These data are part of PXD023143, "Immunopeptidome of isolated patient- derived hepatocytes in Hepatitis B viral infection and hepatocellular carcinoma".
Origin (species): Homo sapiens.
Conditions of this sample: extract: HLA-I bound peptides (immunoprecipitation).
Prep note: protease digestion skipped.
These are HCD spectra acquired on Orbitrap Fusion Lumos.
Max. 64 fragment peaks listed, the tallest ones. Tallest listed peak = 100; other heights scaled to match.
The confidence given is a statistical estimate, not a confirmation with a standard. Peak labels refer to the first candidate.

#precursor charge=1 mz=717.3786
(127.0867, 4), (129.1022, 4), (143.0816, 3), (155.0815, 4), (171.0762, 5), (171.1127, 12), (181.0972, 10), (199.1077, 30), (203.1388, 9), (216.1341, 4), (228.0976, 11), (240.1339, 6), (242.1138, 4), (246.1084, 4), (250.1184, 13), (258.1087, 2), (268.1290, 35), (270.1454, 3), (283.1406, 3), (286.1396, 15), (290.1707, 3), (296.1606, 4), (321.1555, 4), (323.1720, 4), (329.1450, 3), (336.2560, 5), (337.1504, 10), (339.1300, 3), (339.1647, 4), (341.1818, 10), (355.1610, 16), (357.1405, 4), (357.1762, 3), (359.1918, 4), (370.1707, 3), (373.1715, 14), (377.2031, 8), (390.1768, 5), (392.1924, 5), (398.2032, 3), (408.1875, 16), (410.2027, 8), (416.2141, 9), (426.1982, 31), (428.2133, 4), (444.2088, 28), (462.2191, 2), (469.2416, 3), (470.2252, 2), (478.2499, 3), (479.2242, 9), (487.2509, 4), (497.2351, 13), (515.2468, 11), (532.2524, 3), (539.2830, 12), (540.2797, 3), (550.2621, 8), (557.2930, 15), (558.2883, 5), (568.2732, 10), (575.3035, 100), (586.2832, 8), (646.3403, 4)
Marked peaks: y2 +AL = 203.1388, y3 +S = 290.1707, y4 +S = 377.2031, y5 +T = 478.2499, y6 +P = 575.3035, y7 +A = 646.3403, b2 +AA = 143.0816, b3 +P = 240.1339, b4 +T = 341.1818, b5 +S = 428.2133, b6 +S = 515.2468, b7 +A = 586.2832, y4-H2O = 359.1918, y6-H2O = 557.2930, b4-H2O = 323.1720, b5-H2O = 410.2027, b6-H2O = 497.2351, b7-H2O = 568.2732, a6 = 487.2509, a7 = 558.2883, int(SSA-H2O) = 228.0976, int(SSA) = 246.1084, int(PTS-H2O) = 268.1290, int(APT) = 270.1454, int(PTS) = 286.1396, int(APTS) = 357.1762, int(PTSS) = 373.1715, int(PTSSA) = 444.2088
Assignment: AAPTSSAL [0.99]
Chemical formula: C30H52N8O12 | Mass error: +1.2 ppm | Matched intensity: 57% | Bond coverage: 7 of 7 | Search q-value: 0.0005 | Organism: Homo sapiens | Observed mass: 716.371 Da